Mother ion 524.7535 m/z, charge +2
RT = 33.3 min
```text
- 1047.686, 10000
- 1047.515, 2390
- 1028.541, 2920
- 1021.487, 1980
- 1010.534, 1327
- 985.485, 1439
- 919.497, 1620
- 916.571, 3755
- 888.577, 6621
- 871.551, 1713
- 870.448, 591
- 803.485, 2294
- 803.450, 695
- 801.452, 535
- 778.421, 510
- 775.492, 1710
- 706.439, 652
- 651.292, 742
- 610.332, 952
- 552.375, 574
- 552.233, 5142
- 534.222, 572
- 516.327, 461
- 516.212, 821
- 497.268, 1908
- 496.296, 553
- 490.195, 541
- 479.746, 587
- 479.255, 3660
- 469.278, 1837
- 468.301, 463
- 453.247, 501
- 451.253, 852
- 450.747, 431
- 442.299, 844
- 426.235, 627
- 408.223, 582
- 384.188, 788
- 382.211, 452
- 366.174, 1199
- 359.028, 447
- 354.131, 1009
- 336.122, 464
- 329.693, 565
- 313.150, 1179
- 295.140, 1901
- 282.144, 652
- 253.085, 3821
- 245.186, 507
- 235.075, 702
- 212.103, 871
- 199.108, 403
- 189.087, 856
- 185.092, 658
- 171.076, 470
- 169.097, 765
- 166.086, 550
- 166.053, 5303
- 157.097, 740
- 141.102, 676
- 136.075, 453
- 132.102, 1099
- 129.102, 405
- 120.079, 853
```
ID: APNTLPTTSM(+15.99)
Confidence: 0.99
Error: +1.7 ppm
Cleavages seen: 6 of 9
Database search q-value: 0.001
From protein: Calcium-responsive transactivator (SS18L1, O75177)
Position in protein: 136-145
Organism: Homo sapiens
Precursor neutral mass: 1047.492 Da
Fragment ions: 141.102 [a2], 166.053 [y1], 169.097 [b2], 189.087 [y2-CH4SO], 235.075 [y2-H2O], 253.085 [y2], 295.140 [PNT-H2O internal], 313.150 [PNT internal], 336.122 [y3-H2O], 354.131 [y3], 366.174 [b4-H2O], 384.188 [b4], 426.235 [PNTL internal], 469.278 [a5], 497.268 [b5], 534.222 [y5-H2O], 552.233 [y5]

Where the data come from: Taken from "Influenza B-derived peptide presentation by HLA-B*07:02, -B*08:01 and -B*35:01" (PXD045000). Organism(s): Homo sapiens. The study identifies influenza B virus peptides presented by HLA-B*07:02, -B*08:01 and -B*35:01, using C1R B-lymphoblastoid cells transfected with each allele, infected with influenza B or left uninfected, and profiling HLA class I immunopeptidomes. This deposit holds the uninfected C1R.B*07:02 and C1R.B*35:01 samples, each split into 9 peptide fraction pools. Conditions of this sample: strain: C1R.B*07:02; material: B-lymphoblastoid cells; genotype: transfected with HLA-B*07:02; treatment: uninfected; extract: HLA class I peptides immunopurified with W6/32 antibody; fraction: pool 2. The workflow contained no protease digestion step. Tandem mass spectra were obtained on Q Exactive.